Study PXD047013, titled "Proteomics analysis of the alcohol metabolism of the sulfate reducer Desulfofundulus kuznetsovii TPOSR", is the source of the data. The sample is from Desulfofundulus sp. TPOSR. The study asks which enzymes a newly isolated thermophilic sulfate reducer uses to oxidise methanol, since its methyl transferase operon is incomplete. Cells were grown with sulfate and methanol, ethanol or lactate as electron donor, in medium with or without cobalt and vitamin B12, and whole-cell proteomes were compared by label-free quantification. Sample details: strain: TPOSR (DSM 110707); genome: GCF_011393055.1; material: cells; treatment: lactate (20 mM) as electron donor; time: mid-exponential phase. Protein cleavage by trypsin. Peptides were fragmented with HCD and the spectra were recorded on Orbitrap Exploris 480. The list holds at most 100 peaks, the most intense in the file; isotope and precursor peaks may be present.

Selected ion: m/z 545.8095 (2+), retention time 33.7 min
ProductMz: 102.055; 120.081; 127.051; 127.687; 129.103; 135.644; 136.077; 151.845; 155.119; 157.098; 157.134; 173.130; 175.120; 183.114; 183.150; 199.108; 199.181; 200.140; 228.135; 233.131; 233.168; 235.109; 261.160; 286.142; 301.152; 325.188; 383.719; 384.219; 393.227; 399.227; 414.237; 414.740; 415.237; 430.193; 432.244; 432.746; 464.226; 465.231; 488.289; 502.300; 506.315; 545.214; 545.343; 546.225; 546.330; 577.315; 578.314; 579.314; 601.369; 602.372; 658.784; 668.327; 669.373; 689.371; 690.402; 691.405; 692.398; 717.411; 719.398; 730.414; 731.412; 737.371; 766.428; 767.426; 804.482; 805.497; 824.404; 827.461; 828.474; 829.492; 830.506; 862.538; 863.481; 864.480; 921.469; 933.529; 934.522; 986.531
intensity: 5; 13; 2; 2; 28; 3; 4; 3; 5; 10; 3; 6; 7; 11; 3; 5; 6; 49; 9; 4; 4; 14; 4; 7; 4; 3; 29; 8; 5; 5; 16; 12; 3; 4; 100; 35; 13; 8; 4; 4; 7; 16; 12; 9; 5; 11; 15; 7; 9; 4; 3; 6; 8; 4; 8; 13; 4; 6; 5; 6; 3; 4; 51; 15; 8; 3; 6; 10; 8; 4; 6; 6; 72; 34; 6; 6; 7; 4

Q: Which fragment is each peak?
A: [(175.120, "y1"), (393.227, "y3"), (506.315, "y4"), (669.373, "y5"), (766.428, "y6"), (383.719, "y6(2+)"), (863.481, "y7"), (432.244, "y7(2+)"), (228.135, "b2"), (325.188, "b3"), (200.140, "a2"), (233.168, "int LF-CO"), (261.160, "int LF"), (689.371, "int PPYLFA"), (120.081, "Imm-F"), (136.077, "Imm-Y"), (384.219, "y6(2+)+i"), (432.746, "y7(2+)+i"), (767.426, "y6+i"), (864.480, "y7+i")]

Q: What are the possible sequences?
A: NLPPYLFAR
Confidence in the match: very strong
Another precursor seems to contribute: GVELIIGMTR, 2+, precursor 544.81. Ions: b2 157.098, b3 286.142, b4 399.227, y5 577.315, y6 690.402